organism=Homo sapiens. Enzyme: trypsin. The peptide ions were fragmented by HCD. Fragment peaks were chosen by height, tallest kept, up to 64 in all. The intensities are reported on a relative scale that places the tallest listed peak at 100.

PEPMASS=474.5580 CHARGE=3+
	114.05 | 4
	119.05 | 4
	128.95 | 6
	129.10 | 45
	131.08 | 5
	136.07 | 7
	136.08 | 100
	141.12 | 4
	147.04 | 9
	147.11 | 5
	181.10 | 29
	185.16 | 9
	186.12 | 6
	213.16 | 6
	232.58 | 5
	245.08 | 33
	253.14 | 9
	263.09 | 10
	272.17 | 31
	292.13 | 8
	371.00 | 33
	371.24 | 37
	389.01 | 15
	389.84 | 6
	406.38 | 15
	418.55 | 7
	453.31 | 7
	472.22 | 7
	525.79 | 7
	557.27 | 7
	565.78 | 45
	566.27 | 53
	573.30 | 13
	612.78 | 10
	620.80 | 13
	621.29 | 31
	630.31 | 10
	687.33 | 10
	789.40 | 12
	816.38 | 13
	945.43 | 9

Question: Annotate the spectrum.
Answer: 136.08 = Y immonium, 186.12 = y3²⁺, 272.17 = y2, 292.13 = b2, 371.24 = y3, 565.78 = y10²⁺, 566.27 = y10²⁺ iso1, 573.30 = y5, 620.80 = y11-H2O²⁺, 621.29 = y11-NH3²⁺, 687.33 = y6, 816.38 = y7, 945.43 = y8

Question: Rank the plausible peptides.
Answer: {"YQGKEENSDVPR": "confident"}

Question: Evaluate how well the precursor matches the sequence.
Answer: Referenced to the computed m/z of 474.5600, the error is -4.3 ppm.

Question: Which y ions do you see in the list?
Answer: y2, y3, y5, y6, y7, y8 and y10.

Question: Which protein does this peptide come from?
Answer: Rap guanine nucleotide exchange factor 5 (RAPGEF5, Q92565), residues 131 to 142.

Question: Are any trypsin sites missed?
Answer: 1, located after K4.